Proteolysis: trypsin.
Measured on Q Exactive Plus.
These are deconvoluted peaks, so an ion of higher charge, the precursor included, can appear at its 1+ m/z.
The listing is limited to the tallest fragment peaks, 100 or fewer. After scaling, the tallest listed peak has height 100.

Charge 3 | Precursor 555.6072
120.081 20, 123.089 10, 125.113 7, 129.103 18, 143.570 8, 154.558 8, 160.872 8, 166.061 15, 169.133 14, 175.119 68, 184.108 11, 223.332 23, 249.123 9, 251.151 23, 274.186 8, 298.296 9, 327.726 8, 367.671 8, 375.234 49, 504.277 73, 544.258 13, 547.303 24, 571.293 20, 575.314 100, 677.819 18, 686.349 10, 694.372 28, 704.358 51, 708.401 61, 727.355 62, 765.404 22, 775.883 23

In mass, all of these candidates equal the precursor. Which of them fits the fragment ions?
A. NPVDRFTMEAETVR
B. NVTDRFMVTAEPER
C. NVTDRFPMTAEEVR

Choice A, NPVDRFTMEAETVR. The b and y ions that match come to 9 for A, 2 for B and 4 for C.

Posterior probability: 99%
Fragment ions: immonium F = 120.081, y1 = 175.119, a2 = 184.108, internal FT = 249.123, y2 = 274.186, y3 = 375.234, y4 = 504.277, y5 = 575.314, y11++ = 677.819, y6-H2O = 686.349, y6 = 704.358, y12++ = 727.355, y13++ = 775.883